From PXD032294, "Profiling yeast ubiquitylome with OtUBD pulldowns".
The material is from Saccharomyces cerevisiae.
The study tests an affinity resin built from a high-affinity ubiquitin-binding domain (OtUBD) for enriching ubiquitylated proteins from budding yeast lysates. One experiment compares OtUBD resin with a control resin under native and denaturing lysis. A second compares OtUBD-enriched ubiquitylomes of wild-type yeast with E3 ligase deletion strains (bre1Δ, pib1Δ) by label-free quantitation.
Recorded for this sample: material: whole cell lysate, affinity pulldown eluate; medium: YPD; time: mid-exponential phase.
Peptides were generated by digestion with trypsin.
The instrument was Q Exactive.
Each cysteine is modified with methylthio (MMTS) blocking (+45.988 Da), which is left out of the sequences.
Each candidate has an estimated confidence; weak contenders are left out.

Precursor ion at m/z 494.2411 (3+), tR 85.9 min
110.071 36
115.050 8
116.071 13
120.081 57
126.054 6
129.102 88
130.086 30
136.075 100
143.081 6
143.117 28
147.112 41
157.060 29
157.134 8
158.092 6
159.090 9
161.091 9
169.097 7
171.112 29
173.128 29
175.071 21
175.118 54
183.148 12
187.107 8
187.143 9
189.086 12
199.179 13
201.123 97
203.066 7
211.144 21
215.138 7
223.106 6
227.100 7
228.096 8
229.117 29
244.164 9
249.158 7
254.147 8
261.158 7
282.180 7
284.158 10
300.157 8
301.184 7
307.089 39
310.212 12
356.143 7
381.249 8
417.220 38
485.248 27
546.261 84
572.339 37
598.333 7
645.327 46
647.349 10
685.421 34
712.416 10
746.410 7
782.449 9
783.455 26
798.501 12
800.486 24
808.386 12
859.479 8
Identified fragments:
- y(1), 175.118
- y(4), 417.220
- y(5), 546.261
- y(6), 645.327
- y(7), 808.386
- b(2), 229.117
- b(3), 300.157
- y(1)-NH3, 158.092
- a(2), 201.123
- imm Y, 136.075
Candidate: DLASATNYVEGNAR, near certain
Modified residues: none
Mass error: +4.1 ppm
Bonds covered: 7 of 13
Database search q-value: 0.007
Protein's organism: Saccharomyces cerevisiae
Observed mass: 1479.701 Da
Residues whose order the peaks leave open: D1-L2, S4-N7, G11-A13